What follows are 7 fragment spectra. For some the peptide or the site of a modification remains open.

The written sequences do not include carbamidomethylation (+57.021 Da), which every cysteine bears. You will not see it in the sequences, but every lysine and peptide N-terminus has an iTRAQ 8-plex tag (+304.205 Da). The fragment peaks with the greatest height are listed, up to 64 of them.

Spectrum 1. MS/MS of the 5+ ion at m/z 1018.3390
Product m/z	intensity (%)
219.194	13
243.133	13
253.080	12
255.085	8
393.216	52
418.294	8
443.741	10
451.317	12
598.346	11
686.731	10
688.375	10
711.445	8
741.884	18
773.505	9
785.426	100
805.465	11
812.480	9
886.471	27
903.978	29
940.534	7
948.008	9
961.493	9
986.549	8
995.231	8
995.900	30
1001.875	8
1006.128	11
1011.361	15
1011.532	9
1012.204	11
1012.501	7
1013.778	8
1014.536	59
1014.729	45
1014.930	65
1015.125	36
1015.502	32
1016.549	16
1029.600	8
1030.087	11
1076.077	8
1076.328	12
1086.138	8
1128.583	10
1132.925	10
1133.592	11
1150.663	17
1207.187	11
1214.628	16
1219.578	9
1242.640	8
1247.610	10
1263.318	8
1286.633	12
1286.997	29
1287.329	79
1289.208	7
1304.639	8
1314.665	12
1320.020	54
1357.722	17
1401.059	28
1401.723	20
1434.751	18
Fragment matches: y7 at 688.375 | y8 at 785.426 | y8²⁺ at 393.216 | y9 at 886.471 | y9²⁺ at 443.741 | y10 at 1015.502 | y11 at 1128.583 | b1 at 418.294 | b4 at 773.505 | b13²⁺ at 1029.600 | b14²⁺ at 1086.138 | b15²⁺ at 1150.663 | b16²⁺ at 1207.187 | b24³⁺ at 1132.925 | b27³⁺ at 1263.318 | b28³⁺ at 1286.997 | b29³⁺ at 1320.020 | b30³⁺ at 1357.722 | precursor-NH3⁵⁺ at 1014.536 | precursor-NH3⁵⁺ M+1 at 1014.729 | precursor-NH3⁵⁺ M+2 at 1014.930 | precursor-NH3⁵⁺ M+3 at 1015.125 | b28³⁺ M+1 at 1287.329
Top candidate: IELLQGPN[Deamidated]NNKQVIELYTEDGM[Oxidation]DRPFFAVIETPGSGNVVR as its M+2 isotope
ID confidence: outside chance
Alternative assignments: IELLQGPNN[Deamidated]NKQVIELYTEDGM[Oxidation]DRPFFAVIETPGSGNVVR as its M+2 isotope [outside chance]; IELLQGPNNN[Deamidated]KQVIELYTEDGM[Oxidation]DRPFFAVIETPGSGNVVR as its M+2 isotope [outside chance]; IELLQGPNNNKQVIELYTEDGM[Oxidation]DRPFFAVIETPGSGNVVR as its M+3 isotope [outside chance]
Deamidation and a 13C precursor both add about 1 Da.

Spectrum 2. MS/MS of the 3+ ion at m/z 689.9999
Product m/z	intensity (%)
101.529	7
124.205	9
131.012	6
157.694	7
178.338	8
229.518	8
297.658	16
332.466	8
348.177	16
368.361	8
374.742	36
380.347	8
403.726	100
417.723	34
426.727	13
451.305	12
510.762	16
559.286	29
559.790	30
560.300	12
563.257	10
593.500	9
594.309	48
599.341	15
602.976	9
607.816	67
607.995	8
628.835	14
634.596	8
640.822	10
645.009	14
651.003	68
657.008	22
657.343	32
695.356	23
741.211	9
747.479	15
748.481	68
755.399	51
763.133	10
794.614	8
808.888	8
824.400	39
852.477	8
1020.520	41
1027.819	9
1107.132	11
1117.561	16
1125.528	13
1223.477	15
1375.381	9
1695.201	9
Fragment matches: y5 at 594.309 | y5²⁺ at 297.658 | y6 at 695.356 | y6²⁺ at 348.177 | y7 at 824.400 | y9 at 1020.520 | y9²⁺ at 510.762 | y10 at 1117.561 | y10²⁺ at 559.286 | y11²⁺ at 607.816 | b2 at 599.341 | b4-H3PO4 at 755.399 | precursor-H3PO4³⁺ at 657.008 | y10²⁺ M+1 at 559.790 | precursor-H3PO4³⁺ M+1 at 657.343
Top candidate: FFSS[Phospho]PPPVETPAHNR as its M+1 isotope
ID confidence: favoured
Alternative assignments: FFS[Phospho]SPPPVETPAHNR as its M+1 isotope [outside chance]
The peaks do not settle the modification site.
From protein: Uncharacterized protein (PHATRDRAFT_43098, B7FQL8)

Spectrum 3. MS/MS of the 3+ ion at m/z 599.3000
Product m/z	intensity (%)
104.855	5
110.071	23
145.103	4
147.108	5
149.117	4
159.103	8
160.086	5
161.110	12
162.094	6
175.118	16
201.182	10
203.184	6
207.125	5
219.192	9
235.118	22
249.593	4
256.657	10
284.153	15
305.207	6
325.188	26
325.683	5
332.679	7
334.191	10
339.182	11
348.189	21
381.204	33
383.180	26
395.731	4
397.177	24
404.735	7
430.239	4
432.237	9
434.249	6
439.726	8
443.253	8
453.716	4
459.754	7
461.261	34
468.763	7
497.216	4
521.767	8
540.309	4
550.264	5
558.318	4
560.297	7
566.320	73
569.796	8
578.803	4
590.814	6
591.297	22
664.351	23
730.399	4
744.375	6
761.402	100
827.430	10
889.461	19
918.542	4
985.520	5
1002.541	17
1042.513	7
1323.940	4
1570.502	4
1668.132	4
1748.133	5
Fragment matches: y1 at 175.118 | y4 at 430.239 | y5²⁺ at 284.153 | y6 at 664.351 | y6²⁺ at 332.679 | y7 at 761.402 | y7²⁺ at 381.204 | y8 at 889.461 | y9 at 1002.541 | b4²⁺ at 397.177 | b5²⁺ at 453.716 | y7-NH3 at 744.375 | y9-NH3 at 985.520 | b2-H3PO4 at 461.261 | b3-H3PO4 at 558.318 | b4-H3PO4²⁺ at 348.189 | b5-H3PO4²⁺ at 404.735 | b6-H3PO4²⁺ at 468.763 | int PH-CO at 207.125 | int PH at 235.118 | imm. H at 110.071
Top candidate: SS[Phospho]PHLQPPHSAPR as its M+1 isotope
ID confidence: uncertain
Alternative assignments: S[Phospho]SPHLQPPHSAPR as its M+1 isotope [uncertain]
The peaks do not settle the modification site.
From protein: Uncharacterized protein (PTTT1_LOCUS49887, A0A8J9X8N0)

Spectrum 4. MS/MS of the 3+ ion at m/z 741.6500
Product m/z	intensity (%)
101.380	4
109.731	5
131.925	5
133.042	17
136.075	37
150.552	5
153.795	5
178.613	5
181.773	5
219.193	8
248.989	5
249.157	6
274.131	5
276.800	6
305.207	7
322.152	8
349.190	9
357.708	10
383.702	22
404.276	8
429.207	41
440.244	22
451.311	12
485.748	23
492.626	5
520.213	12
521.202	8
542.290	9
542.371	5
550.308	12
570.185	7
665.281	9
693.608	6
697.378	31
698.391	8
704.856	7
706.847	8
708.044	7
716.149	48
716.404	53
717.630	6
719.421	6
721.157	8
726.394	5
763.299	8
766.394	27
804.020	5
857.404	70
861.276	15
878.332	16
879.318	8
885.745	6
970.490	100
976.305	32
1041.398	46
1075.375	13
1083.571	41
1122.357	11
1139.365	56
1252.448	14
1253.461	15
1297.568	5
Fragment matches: y2 at 322.152 | y6 at 861.276 | y7 at 976.305 | y8 at 1139.365 | y8²⁺ at 570.185 | y9 at 1252.448 | b3 at 550.308 | b4 at 697.378 | b5 at 857.404 | b6 at 970.490 | b7 at 1083.571 | y4-H3PO4 at 520.213 | y6-H3PO4 at 763.299 | y7-H3PO4 at 878.332 | y8-H3PO4²⁺ at 521.202 | imm. C(cam) at 133.042 | imm. Y at 136.075 | y9 M+1 at 1253.461
Top candidate: STGFCLIYDNEES[Phospho]M[Oxidation]R as its M+1 isotope
ID confidence: secure
Calculated mass: 2220.9375 Da
Bonds covered: 8 of 14
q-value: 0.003
From protein: 40S ribosomal protein S24 (PTTT1_LOCUS25068, A0A8J9X776)
Residues whose order the peaks leave open: S1-G3, N10-S13, M14-R15

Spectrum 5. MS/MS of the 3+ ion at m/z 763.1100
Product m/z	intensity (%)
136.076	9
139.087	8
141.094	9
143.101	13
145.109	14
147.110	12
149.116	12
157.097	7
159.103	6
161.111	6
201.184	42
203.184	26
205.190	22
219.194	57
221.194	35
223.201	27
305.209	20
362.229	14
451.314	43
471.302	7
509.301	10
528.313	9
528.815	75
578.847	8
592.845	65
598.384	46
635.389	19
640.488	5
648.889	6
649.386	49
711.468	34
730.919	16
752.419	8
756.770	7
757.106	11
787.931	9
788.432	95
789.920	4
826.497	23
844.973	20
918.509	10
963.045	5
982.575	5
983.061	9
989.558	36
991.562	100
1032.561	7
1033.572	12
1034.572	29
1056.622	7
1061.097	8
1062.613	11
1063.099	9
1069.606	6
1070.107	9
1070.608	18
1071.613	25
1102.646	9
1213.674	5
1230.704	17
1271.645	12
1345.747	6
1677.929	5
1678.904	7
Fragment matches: y1 at 451.314 | y2 at 598.384 | y3 at 711.468 | y4 at 826.497 | y5 at 989.558 | y6 at 1102.646 | y7 at 1230.704 | y10²⁺ at 963.045 | b1 at 362.229 | b2 at 509.301 | b3²⁺ at 471.302 | b4 at 1056.622 | b4²⁺ at 528.815 | b5²⁺ at 592.845 | b6²⁺ at 649.386 | b7²⁺ at 730.919 | b8²⁺ at 788.432 | b9²⁺ at 844.973 | b10²⁺ at 918.509 | y7-NH3 at 1213.674 | precursor-H2O³⁺ at 756.770 | precursor-NH3³⁺ at 757.106 | imm. Y at 136.076 | tag ion at 305.209
Top candidate: GFKDQIYDIFK as its M+1 isotope
ID confidence: secure
Calculated mass: 2285.3188 Da
Bonds covered: 10 of 10
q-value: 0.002
From protein: RNA helicase (PTTT1_LOCUS44432, A0A8J9X627)
Residues whose order the peaks leave open: none

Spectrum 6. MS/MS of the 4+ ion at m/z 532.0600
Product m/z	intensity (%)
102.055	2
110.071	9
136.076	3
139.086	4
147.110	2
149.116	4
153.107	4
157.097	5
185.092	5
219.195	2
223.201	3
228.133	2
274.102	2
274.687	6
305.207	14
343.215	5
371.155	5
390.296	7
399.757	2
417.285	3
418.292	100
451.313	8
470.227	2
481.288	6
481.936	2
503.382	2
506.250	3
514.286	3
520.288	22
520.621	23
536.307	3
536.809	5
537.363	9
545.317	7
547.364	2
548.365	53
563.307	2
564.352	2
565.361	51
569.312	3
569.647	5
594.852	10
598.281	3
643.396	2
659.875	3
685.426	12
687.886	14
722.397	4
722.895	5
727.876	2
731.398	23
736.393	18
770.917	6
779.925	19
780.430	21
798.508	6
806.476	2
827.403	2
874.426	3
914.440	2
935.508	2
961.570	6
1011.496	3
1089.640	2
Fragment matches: y1 at 451.313 | y2 at 548.365 | y2²⁺ at 274.687 | y3 at 685.426 | y3²⁺ at 343.215 | y4 at 798.508 | y4²⁺ at 399.757 | y5 at 961.570 | y5²⁺ at 481.288 | y6²⁺ at 545.317 | y7²⁺ at 594.852 | y9²⁺ at 687.886 | y10²⁺ at 731.398 | y11²⁺ at 779.925 | y11³⁺ at 520.288 | y12³⁺ at 569.312 | b1 at 418.292 | b2 at 565.361 | b6 at 935.508 | y6-NH3²⁺ at 536.809 | y10-H2O²⁺ at 722.397 | y11-H2O²⁺ at 770.917 | a1 at 390.296 | a2 at 537.363 | int PS-CO at 157.097 | int PS at 185.092 | int VQ at 228.133 | int SGE at 274.102 | int PSGE at 371.155 | int PSGEVQ at 598.281 | imm. E at 102.055 | imm. H at 110.071 | imm. Y at 136.076 | y11³⁺ M+1 at 520.621 | y12³⁺ M+1 at 569.647 | y10-H2O²⁺ M+1 at 722.895 | y11²⁺ M+1 at 780.430
Top candidate: IFPSGEVQYLHPK as its M+2 isotope
ID confidence: secure
Calculated mass: 2122.2036 Da
Bonds covered: 11 of 12
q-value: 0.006
From protein: Photosystem I reaction center subunit II (psaD, A0A6B9XSC4)
Residues whose order the peaks leave open: G5-E6

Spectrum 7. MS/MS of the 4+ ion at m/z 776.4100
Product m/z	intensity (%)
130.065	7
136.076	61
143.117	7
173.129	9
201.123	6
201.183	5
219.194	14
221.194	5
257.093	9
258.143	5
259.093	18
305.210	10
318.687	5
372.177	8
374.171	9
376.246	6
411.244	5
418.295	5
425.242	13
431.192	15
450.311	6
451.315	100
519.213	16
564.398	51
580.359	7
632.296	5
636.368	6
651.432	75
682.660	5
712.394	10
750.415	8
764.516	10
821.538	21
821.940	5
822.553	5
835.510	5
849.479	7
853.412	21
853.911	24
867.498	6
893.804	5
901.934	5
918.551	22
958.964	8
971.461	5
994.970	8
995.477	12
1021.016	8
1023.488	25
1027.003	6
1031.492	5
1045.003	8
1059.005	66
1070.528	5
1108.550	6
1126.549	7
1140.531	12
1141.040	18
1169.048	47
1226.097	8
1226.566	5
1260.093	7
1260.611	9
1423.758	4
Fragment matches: y1 at 451.315 | y2 at 564.398 | y3 at 651.432 | y4 at 764.516 | y5 at 821.538 | y17²⁺ at 1126.549 | b1 at 376.246 | b3 at 636.368 | b4 at 750.415 | b5 at 849.479 | b12²⁺ at 853.412 | b13²⁺ at 901.934 | b14²⁺ at 994.970 | b15²⁺ at 1023.488 | b16²⁺ at 1059.005 | b17²⁺ at 1140.531 | b18²⁺ at 1169.048 | b7-NH3 at 1108.550 | b20-H2O²⁺ at 1260.093 | b20-NH3²⁺ at 1260.611 | int LS-CO at 173.129 | int LS at 201.123 | int GLS at 258.143 | imm. Y at 136.076 | tag ion at 305.210 | b12²⁺ M+1 at 853.911 | b14²⁺ M+1 at 995.477 | b17²⁺ M+1 at 1141.040
Top candidate: ALM[Oxidation]NVFENEAHEPWGAYGLSLK as its M+2 isotope
ID confidence: secure
Calculated mass: 3099.5949 Da
Bonds covered: 14 of 21
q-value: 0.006
From protein: Semialdehyde dehydrogenase NAD-binding domain-containing protein (PHATR_36913, B5Y408)
Residues whose order the peaks leave open: L2-M3, F6-E12

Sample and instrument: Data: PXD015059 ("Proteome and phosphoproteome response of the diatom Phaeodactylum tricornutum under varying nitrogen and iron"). Species sampled: Phaeodactylum tricornutum. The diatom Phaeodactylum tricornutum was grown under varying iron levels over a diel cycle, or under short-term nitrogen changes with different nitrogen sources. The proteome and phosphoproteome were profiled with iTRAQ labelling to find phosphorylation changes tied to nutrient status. Proteins were digested with trypsin. MS instrument: LTQ Orbitrap Velos.